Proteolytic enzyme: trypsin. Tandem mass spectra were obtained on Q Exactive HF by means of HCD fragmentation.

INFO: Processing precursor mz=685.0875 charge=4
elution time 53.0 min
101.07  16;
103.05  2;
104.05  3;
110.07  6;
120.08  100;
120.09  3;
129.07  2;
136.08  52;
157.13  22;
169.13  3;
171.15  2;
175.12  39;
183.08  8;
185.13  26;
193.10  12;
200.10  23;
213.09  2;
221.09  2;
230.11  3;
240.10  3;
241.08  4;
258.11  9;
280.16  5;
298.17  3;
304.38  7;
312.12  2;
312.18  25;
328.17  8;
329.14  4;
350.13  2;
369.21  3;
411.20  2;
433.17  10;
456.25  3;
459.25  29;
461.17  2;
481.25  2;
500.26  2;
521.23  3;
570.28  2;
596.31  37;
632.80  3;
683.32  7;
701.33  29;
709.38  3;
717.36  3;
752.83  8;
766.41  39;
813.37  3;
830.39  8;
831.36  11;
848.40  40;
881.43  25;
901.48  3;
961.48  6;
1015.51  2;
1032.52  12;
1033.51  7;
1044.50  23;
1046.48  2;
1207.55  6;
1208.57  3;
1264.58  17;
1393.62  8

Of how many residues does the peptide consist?
Residue count: 24.

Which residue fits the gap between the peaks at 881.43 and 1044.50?
The residue matching the gap of 163.07 is tyrosine (Y), residue mass 163.06.

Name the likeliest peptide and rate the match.
MPVTASNFIALAQEGYYDGIHFHR
Probability correct: 0.98
Other possibilities: none found

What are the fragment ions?
175.12 = y1 | 312.18 = y2 | 459.25 = y3 | 596.31 = y4 | 709.38 = y5 | 766.41 = y6 | 881.43 = y7 | 1044.50 = y8 | 1264.58 = y10 | 632.80 = y10(2+) | 1393.62 = y11 | 328.17 = b3 | 500.26 = b5 | 701.33 = b7 | 848.40 = b8 | 961.48 = b9 | 1032.52 = b10 | 752.83 = y12-NH3(2+) | 411.20 = b4-H2O | 683.32 = b7-H2O | 830.39 = b8-H2O | 831.36 = b8-NH3 | 157.13 = int(IA-CO) | 185.13 = int(IA) | 193.10 = int(GY-CO) | 200.10 = int(AQ) | 221.09 = int(GY) | 230.11 = int(QE-CO) | 240.10 = int(QE-H2O) | 258.11 = int(QE) | 280.16 = int(PVT-H2O) | 298.17 = int(PVT) | 329.14 = int(AQE) | 350.13 = int(EGY) | 101.07 = immonium Q | 104.05 = immonium M | 110.07 = immonium H | 120.08 = immonium F | 136.08 = immonium Y

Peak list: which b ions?
b3, b5, b7, b8, b9 and b10.

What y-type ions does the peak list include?
y1, y2, y3, y4, y5, y6, y7, y8, y10 and y11.

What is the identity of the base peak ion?
For m/z 120.08, the assignment is immonium F: the immonium ion of phenylalanine.

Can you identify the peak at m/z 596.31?
m/z 596.31 is identified as y4, representing the last 4 residues (HFHR), charge 1+.